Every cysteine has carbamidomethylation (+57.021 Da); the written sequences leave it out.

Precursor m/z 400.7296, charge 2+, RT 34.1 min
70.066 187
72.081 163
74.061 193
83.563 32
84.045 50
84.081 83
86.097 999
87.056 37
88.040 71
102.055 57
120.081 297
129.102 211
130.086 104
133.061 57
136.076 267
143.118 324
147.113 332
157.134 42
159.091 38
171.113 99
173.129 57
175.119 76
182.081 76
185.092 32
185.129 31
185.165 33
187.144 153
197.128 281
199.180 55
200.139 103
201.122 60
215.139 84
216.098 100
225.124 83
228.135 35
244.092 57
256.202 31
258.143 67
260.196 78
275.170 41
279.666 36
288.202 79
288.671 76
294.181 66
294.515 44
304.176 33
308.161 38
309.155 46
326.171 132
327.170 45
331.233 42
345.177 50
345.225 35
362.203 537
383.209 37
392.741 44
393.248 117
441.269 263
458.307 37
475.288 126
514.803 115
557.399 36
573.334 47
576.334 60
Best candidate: [-17.0265]-QLTLSQK
Reliability: 99%
Other possibilities: none close
Chemical formula: C35H61N9O12
Calculated mass: 799.4440 Da
Mass error: +0.8 ppm
Share of listed intensity explained: 54%
Taxon: Psylliodes chrysocephalus
Order not shown by the fragments: Q1-L2
Peak annotations:
70.066 187 n/a
72.081 163 n/a
74.061 193 imm(T)
83.563 32 n/a
84.045 50 a1
84.081 83 imm(K-NH3)
86.097 999 imm(L/I)
87.056 37 n/a
88.040 71 n/a
102.055 57 n/a
120.081 297 n/a
129.102 211 y1-H2O
130.086 104 y1-NH3
133.061 57 n/a
136.076 267 n/a
143.118 324 n/a
147.113 332 y1
157.134 42 n/a
159.091 38 n/a
171.113 99 n/a
173.129 57 int(LS-CO)
175.119 76 n/a
182.081 76 n/a
185.092 32 n/a
185.129 31 n/a
185.165 33 n/a
187.144 153 int(LT-CO)
197.128 281 a2
199.180 55 n/a
200.139 103 n/a
201.122 60 int(LS)
215.139 84 int(LT)
216.098 100 int(SQ)
225.124 83 b2
228.135 35 n/a
244.092 57 n/a
256.202 31 n/a
258.143 67 y2-NH3
260.196 78 n/a
275.170 41 y2
279.666 36 y5-H2O^2+
288.202 79 n/a
288.671 76 y5^2+
294.181 66 n/a
294.515 44 n/a
304.176 33 n/a
308.161 38 b3-H2O
309.155 46 n/a
326.171 132 b3
327.170 45 n/a
331.233 42 n/a
345.177 50 y3-NH3
345.225 35 n/a
362.203 537 y3
383.209 37 n/a
392.741 44 n/a
393.248 117 n/a
441.269 263 n/a
458.307 37 n/a
475.288 126 y4
514.803 115 n/a
557.399 36 n/a
573.334 47 n/a
576.334 60 y5

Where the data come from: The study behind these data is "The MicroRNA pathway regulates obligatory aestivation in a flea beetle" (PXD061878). The specimen is from Psylliodes chrysocephalus. Whole bodies of four females pooled, urea/thiourea extraction, chloroform/methanol precipitation, trypsin digestion in RapiGest, C18 StageTip cleanup; nano-LC reversed phase on Q Exactive HF, data-dependent top-10 HCD, label-free quantification in MaxQuant. The sample: material: whole body, adult females (pool of 4). Digestion: trypsin. Fragmented using HCD.